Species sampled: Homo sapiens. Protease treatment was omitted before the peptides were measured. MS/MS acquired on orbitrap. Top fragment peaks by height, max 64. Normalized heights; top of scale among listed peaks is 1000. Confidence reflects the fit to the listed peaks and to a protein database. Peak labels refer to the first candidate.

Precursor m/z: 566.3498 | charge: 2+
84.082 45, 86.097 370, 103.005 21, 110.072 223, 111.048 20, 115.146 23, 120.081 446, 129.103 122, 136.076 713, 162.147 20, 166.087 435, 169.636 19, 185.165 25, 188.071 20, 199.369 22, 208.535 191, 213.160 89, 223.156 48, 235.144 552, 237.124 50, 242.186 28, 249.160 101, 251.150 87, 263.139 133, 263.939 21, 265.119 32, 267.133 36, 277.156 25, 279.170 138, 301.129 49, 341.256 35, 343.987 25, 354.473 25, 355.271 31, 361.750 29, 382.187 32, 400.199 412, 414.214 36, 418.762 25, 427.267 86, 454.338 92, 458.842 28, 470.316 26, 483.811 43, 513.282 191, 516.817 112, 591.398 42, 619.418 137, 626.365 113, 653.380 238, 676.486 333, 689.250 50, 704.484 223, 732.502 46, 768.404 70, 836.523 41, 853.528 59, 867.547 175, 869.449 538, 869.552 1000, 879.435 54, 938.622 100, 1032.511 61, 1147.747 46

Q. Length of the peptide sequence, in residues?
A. 9 residues long.

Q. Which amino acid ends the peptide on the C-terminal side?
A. Phenylalanine, i.e. F.

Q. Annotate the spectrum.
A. 84.082 = Imm-K-NH3 | 86.097 = Imm-L/I | 110.072 = Imm-H | 120.081 = Imm-F | 136.076 = Imm-Y | 166.087 = y1 | 185.165 = internal VL-CO | 213.160 = internal VL | 223.156 = internal HI-CO | 235.144 = a2 | 242.186 = internal LK | 251.150 = internal HI | 263.139 = b2 | 279.170 = y2 | 301.129 = internal YH | 341.256 = internal LKV | 355.271 = internal ILK | 382.187 = b3-H2O | 400.199 = b3 | 414.214 = internal YHI | 427.267 = b7 2+ | 454.338 = internal ILKV | 483.811 = b8 2+ | 513.282 = b4 | 516.817 = y8 2+ | 619.418 = y5 | 626.365 = b5 | 732.502 = y6 | 853.528 = b7 | 869.552 = y7

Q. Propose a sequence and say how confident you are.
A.
1. VYHILKVLF [99%]

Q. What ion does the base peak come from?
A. m/z 869.552, ion y7, the last 7 residues (HILKVLF), charge 1+.

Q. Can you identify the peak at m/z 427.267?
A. Identity of m/z 427.267: b7 2+ - the first 7 residues (VYHILKV), charge 2+.

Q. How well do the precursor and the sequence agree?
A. Calculated m/z: 566.3499; error: -0.1 ppm.

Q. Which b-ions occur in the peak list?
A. b2, b3, b4, b5, b7 and b8.